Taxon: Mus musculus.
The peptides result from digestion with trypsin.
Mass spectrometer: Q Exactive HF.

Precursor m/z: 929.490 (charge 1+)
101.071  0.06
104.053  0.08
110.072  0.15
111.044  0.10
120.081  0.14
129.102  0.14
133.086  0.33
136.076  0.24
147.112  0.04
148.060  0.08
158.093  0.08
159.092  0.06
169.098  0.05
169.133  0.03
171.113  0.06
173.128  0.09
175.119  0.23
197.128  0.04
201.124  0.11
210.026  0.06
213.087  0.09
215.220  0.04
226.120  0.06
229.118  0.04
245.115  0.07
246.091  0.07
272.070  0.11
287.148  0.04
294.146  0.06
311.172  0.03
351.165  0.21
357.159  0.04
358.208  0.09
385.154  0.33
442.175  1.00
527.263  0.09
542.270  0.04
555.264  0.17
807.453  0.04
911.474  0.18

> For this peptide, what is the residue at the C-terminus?
Arginine, R.

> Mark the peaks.
imm(Q) 101.071
int. LG 171.113
int. LS-CO 173.128
y1 175.119
int. LS 201.124
b2 272.070
a3 357.159
b3 385.154
b4 442.175
a5 527.263
b5 555.264
prec-H2O 911.474

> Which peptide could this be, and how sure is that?
  [Gln->pyro-Glu]-QC[Carbamidomethyl]LGLLSR (99%)

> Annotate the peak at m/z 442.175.
The ion at m/z 442.175 is b4, corresponding to the first 4 residues (QCLG), charge 1+.

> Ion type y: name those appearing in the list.
y1.

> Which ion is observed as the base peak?
The annotation at m/z 442.175 is b4, which stands for the first 4 residues (QCLG), charge 1+.